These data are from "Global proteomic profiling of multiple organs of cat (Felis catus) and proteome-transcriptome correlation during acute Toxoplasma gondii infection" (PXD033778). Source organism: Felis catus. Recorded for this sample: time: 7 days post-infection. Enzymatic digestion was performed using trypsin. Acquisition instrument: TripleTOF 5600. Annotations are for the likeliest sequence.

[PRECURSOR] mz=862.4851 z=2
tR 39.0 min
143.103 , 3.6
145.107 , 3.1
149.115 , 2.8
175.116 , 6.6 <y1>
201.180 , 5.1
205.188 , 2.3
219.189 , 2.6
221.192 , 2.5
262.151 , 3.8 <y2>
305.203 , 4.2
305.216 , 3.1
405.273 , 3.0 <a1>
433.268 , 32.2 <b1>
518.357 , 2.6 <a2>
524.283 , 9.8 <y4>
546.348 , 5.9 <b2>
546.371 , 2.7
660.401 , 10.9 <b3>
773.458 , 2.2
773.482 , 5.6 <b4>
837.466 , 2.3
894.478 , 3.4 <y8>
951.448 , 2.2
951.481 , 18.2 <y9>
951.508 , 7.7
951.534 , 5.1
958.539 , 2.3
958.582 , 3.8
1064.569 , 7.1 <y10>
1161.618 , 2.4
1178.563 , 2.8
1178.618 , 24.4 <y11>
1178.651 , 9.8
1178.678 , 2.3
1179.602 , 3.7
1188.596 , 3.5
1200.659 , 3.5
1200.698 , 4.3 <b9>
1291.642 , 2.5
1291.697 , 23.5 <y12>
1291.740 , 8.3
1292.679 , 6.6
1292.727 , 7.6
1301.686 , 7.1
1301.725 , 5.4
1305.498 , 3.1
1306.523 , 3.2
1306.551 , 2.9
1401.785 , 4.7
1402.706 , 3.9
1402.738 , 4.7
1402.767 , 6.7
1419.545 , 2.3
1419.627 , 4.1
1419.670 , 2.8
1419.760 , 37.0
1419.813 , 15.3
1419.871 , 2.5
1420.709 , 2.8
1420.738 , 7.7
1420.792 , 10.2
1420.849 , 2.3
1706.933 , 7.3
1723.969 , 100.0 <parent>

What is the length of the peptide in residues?
Number of residues: 13.

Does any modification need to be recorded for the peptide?
Yes, the following: an iTRAQ 8-plex tag on the N-terminus.

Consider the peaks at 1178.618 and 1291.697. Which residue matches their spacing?
Measured gap 113.079 versus residue mass 113.084: a match to leucine or isoleucine (L/I).

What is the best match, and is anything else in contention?
* [iTRAQ8plex]-QINIGGALEYVSR (high)

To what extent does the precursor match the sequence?
From the calculated m/z, 862.4858, an error of -0.9 ppm follows.

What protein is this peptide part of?
Collagen type VI alpha 3 chain (COL6A3, A0ABI7X184), residues 1103 to 1115.